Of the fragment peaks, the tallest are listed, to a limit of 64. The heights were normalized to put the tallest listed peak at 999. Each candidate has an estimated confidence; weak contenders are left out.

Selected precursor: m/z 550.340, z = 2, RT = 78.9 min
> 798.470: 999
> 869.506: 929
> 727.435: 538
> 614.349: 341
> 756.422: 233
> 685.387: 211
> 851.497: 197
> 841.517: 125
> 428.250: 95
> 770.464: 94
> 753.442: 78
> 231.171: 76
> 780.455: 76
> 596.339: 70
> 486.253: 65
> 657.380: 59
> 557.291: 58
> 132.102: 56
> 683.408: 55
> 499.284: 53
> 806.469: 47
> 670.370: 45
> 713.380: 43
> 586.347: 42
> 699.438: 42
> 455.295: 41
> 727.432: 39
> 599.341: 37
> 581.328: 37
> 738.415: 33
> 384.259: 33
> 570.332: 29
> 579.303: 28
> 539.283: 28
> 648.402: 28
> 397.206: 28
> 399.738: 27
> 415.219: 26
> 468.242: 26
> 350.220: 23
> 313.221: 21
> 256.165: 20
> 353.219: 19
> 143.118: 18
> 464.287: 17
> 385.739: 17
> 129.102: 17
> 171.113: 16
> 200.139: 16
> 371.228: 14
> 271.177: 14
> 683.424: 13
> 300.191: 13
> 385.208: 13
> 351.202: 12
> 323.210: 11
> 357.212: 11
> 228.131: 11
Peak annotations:
y1	132.102
AV-CO internal	143.118
AV internal	171.113
b2	200.139
y2	231.171
LAA internal	256.165
SVL internal	300.191
b3	313.221
KLD internal	357.212
SVLA internal	371.228
b8++	399.738
LDSV internal	415.219
b4	428.250
b6-H2O	596.339
b6	614.349
a7	699.438
b7	727.435
b8-H2O	780.455
b8	798.470
a9	841.517
b9-H2O	851.497
b9	869.506
Call: AKLDSVLAAVL (almost certain, 99%)
Modifications: none
Chemical formula: C50H90N12O15
Theoretical neutral mass: 1098.6649 Da
Bonds covered: 8 of 10
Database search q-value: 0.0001
Observed mass: 1098.665 Da
Order not shown by the fragments: A1-K2, S5-V6

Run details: The sample analysed here came from Chlamydomonas reinhardtii. The sample: material: cells, membrane-enriched pellet; treatment: control (UV-B blocked); time: 16 h; medium: High Salt Medium. Cleaved with trypsin. The instrument used was Q Exactive HF.